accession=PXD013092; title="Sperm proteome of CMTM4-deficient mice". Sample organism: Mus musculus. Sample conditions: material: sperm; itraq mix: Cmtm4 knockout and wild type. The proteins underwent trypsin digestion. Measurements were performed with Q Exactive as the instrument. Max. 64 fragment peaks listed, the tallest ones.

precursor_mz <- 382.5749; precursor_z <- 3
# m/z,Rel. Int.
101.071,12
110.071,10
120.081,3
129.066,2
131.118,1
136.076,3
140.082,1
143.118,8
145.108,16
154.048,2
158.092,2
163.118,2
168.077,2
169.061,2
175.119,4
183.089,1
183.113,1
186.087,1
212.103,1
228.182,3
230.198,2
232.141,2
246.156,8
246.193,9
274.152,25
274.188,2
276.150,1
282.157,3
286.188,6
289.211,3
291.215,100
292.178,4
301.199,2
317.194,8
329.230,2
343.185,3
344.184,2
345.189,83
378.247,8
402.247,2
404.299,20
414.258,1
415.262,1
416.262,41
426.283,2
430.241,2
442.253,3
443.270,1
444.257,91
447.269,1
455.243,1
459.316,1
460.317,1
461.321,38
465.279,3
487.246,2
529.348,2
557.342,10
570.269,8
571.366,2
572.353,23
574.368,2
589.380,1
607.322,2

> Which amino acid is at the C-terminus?
Lysine, symbol K.

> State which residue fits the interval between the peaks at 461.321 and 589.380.
It works out to 128.059, which fits glutamine (Q) (residue mass 128.059).

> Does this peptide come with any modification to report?
The answer is yes: an iTRAQ 4-plex tag on the N-terminus and an iTRAQ 4-plex tag on K8.

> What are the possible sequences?
[+144.1021]-EAVLQGLK[+144.1021] - 0.99

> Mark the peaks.
101.071 [imm(Q)]; 145.108 [cleaved tag]; 158.092 [internal-QG-CO]; 186.087 [internal-QG]; 246.156 [a1]; 274.152 [b1]; 274.188 [y1-NH3]; 291.215 [y1]; 317.194 [a2]; 345.189 [b2]; 404.299 [y2]; 416.262 [a3]; 444.257 [b3]; 461.321 [y3]; 529.348 [a4]; 557.342 [b4]; 571.366 [y4-H2O]; 572.353 [y4-NH3]; 589.380 [y4]